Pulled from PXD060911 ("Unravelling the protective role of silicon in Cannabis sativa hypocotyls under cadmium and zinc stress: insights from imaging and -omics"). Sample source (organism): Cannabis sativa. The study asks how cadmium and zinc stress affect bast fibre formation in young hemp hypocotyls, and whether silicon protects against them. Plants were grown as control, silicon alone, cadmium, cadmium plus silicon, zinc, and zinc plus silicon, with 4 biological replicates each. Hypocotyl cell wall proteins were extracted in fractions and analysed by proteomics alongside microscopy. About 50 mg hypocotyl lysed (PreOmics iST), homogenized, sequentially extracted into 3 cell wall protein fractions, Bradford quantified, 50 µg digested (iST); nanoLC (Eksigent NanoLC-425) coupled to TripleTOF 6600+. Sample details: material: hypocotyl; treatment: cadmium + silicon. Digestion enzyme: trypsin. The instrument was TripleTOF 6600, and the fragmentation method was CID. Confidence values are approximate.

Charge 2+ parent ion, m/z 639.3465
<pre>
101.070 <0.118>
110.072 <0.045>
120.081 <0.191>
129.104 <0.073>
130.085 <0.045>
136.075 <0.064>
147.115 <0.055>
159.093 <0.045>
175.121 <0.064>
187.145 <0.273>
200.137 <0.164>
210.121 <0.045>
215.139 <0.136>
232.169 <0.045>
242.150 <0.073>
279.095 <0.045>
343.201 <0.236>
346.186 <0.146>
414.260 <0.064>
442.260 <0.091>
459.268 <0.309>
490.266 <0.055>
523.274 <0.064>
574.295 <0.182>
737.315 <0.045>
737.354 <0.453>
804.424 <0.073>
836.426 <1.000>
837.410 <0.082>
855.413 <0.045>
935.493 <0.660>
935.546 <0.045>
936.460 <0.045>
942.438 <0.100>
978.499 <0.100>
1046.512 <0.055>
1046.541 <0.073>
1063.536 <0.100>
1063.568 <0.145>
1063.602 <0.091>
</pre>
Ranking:
- TLQVVYDIGGGR: 99%
Chemical formula: C56H92N16O18; Theoretical neutral mass: 1276.6776 Da; Matched intensity: 73%; Backbone bonds with an ion: 9 of 11; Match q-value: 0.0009; Precursor neutral mass: 1276.678 Da
Ions assigned:
175.121  y1
346.186  y4
459.268  y5
574.295  y6
737.354  y7
836.426  y8
935.493  y9
1063.568  y10
215.139  b2
343.201  b3
442.260  b4
1046.541  b10
523.274  y10-H2O 2+
187.145  a2
242.150  internal-LQ
279.095  internal-YD
490.266  internal-QVVY
101.070  immonium Q
136.075  immonium Y